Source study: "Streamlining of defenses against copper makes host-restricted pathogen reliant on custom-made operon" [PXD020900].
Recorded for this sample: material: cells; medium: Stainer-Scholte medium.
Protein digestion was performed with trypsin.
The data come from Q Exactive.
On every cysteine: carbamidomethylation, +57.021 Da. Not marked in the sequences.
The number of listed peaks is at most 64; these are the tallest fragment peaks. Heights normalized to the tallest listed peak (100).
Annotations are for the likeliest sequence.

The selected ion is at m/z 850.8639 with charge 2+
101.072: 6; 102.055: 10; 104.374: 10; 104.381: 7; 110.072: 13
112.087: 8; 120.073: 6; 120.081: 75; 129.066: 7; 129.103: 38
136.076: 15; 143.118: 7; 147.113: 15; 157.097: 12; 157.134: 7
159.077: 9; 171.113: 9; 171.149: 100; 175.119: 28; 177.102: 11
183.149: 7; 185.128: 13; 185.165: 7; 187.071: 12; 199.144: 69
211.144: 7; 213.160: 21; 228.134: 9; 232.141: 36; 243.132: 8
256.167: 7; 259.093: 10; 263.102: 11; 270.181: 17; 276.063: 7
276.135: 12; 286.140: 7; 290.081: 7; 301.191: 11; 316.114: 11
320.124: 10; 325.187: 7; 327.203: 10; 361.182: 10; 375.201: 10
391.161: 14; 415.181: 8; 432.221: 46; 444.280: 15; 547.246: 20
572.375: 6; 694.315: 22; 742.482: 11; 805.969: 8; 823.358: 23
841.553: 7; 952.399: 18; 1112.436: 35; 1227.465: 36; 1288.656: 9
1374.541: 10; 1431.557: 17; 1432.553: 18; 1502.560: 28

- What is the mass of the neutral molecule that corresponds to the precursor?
  Subtract 1.00728 from the m/z and multiply the result by 2: 1699.713 Da.

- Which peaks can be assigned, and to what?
  101.072: AG-CO internal; 102.055: E immonium; 112.087: R-NH3 immonium; 120.081: F immonium; 129.066: AG internal; 143.118: VA-CO internal; 159.077: DA-CO internal; 171.113: VA internal; 171.149: a2; 175.119: y1; 187.071: DA internal; 199.144: b2; 228.134: VAG internal; 232.141: y2; 259.093: EE internal; 263.102: FD internal; 270.181: b3; 276.063: DC internal; 276.135: AGF internal; 290.081: CE internal; 316.114: DAE internal; 320.124: GFD internal; 327.203: b4; 361.182: y3; 375.201: VAGF internal; 391.161: AGFD internal; 432.221: y4; 547.246: y5; 694.315: y6; 823.358: y7; 952.399: y8; 1112.436: y9; 1227.465: y10; 1374.541: y11; 1431.557: y12; 1432.553: y12 13C

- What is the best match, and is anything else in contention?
  1. VVAGFDCEEFDAEGR (very strong, 99%)

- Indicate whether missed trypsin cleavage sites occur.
  No site was missed.

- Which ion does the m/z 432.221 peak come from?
  Ion y4 is the peak at m/z 432.221: the last 4 residues (AEGR), charge 1+.

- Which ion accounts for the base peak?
  The peak at m/z 171.149 belongs to a2, i.e. the first 2 residues (VV), charge 1+, minus CO.